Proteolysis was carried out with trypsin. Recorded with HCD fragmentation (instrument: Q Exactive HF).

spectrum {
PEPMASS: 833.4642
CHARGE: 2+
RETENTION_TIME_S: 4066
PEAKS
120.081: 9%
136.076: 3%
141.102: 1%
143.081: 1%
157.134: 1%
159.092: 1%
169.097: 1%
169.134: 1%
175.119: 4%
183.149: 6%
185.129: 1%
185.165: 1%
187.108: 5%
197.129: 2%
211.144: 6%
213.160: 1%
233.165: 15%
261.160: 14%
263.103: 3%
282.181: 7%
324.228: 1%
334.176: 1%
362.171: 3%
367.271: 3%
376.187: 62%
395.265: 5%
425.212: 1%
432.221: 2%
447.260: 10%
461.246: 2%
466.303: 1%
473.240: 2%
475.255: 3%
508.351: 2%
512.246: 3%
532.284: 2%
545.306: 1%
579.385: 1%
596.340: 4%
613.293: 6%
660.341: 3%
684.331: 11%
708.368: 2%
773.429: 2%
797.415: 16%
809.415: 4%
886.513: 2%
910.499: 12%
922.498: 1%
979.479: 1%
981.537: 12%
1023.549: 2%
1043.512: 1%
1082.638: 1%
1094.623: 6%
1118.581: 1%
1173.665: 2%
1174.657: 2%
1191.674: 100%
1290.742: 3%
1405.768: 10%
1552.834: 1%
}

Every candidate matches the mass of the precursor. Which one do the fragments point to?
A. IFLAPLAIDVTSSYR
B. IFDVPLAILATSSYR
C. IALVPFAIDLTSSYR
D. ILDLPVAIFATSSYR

B

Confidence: 0.99
Peak assignments: 120.081 = Imm-F | 136.076 = Imm-Y | 157.134 = int LA-28 | 169.134 = int VP-28 | 175.119 = y1 | 183.149 = int PL-28 | 185.129 = int LA | 197.129 = int VP | 211.144 = int PL | 233.165 = a2 | 261.160 = b2 | 263.103 = int FD | 282.181 = int PLA | 362.171 = int FDV | 376.187 = b3 | 395.265 = int PLAI | 425.212 = y3 | 447.260 = a4 | 475.255 = b4 | 508.351 = int PLAIL | 512.246 = y4 | 579.385 = int PLAILA | 596.340 = y11^2+ | 613.293 = y5 | 684.331 = y6 | 797.415 = y7 | 910.499 = y8 | 981.537 = y9 | 1094.623 = y10 | 1173.665 = y11-18 | 1174.657 = y11-17 | 1191.674 = y11 | 1290.742 = y12 | 1405.768 = y13 | 1552.834 = y14